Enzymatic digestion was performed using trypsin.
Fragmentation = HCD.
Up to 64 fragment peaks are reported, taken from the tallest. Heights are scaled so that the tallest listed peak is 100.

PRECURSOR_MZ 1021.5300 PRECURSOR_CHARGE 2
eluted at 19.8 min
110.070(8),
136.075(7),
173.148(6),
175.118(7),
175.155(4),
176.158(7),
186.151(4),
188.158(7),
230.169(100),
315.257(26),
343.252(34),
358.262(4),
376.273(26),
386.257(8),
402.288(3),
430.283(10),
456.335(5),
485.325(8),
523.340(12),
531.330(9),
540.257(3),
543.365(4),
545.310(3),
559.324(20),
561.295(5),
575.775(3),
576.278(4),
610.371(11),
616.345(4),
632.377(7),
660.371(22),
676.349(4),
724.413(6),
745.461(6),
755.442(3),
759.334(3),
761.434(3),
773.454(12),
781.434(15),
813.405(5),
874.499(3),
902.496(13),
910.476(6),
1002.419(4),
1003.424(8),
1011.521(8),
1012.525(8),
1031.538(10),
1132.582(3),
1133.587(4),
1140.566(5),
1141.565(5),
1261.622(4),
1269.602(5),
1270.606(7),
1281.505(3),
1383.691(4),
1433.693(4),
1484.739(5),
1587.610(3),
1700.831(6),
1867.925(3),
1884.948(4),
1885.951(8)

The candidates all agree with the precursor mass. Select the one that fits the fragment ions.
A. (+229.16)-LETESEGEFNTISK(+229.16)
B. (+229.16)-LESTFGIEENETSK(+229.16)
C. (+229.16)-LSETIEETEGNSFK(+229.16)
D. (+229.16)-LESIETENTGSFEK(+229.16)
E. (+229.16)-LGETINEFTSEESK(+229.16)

(+229.16)-LSETIEETEGNSFK(+229.16), labeled C. In terms of matched b and y ions, the counts are 2 for A, 4 for B, 18 for C, 7 for D and 3 for E.

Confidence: 99%
Annotation: intact tag at 230.169, a1 at 315.257, b1 at 343.252, y1-H2O at 358.262, y1 at 376.273, a2 at 402.288, b2 at 430.283, y2 at 523.340, a3 at 531.330, b3 at 559.324, y3 at 610.371, a4 at 632.377, b4 at 660.371, y4 at 724.413, a5 at 745.461, b5-H2O at 755.442, b5 at 773.454, y5 at 781.434, a6 at 874.499, b6 at 902.496, y6 at 910.476, y7 at 1011.521, precursor-H2O++ at 1012.525, b7 at 1031.538, b8 at 1132.582, b8 isotope at 1133.587, y8 at 1140.566, y8 isotope at 1141.565, b9 at 1261.622, y9 at 1269.602, y9 isotope at 1270.606